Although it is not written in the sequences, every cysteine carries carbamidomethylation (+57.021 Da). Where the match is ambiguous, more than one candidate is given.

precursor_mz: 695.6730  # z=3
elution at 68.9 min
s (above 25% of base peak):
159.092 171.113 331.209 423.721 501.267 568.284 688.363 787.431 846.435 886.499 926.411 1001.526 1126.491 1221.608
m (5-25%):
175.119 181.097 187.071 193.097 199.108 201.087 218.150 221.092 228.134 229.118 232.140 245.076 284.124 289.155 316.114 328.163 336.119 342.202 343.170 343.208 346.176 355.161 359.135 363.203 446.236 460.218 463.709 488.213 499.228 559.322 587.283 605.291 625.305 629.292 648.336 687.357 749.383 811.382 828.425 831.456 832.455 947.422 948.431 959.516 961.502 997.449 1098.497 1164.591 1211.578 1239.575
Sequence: RDAPQGWDAELPTFPADAK (prob. 99%)
Modified residues: none; Elemental formula: C93H137N25O30; Calculated monoisotopic mass: 2083.9963 Da; Explained intensity: 49%; Protein: Transketolase (tkt, Q1CVV7); Position in protein: 350-368; Taxon: Myxococcus xanthus; Order taken from the database: R1-A3, P4-Q5, P15-D17, A18-K19
Fragment matches: {"218.150": "y2", "501.267": "y5", "648.336": "y6", "749.383": "y7", "846.435": "y8", "423.721": "y8²⁺", "959.516": "y9", "343.170": "b3", "568.284": "b5", "625.305": "b6", "811.382": "b7", "926.411": "b8", "463.709": "b8²⁺", "997.449": "b9", "499.228": "b9²⁺", "1126.491": "b10", "1239.575": "b11", "828.425": "y8-H2O", "1098.497": "a10", "1211.578": "a11", "181.097": "internal PT-H2O", "187.071": "internal DA", "199.108": "internal PT", "201.087": "internal AE", "284.124": "internal DAP", "316.114": "internal DAE", "346.176": "internal PTF", "355.161": "internal PADA", "359.135": "internal GWD", "629.292": "internal PTFPAD", "159.092": "imm W"}
Probable co-eluting peptide: GLGYDVVEIDVGR [z=2] - b2 171.113, y1 175.119, b3 228.134, y2 232.140, y3 331.209, y4 446.236, y5 559.322, b6 605.291, y6 688.363, y7 787.431, y8 886.499, y9 1001.526, y10 1164.591, y11 1221.608

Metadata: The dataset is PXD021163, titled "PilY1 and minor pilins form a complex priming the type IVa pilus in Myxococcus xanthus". The sample was prepared from Myxococcus xanthus DK 1622. The sample: strain: DK1622 derivative. Proteolytic enzyme: trypsin. The data come from Q Exactive.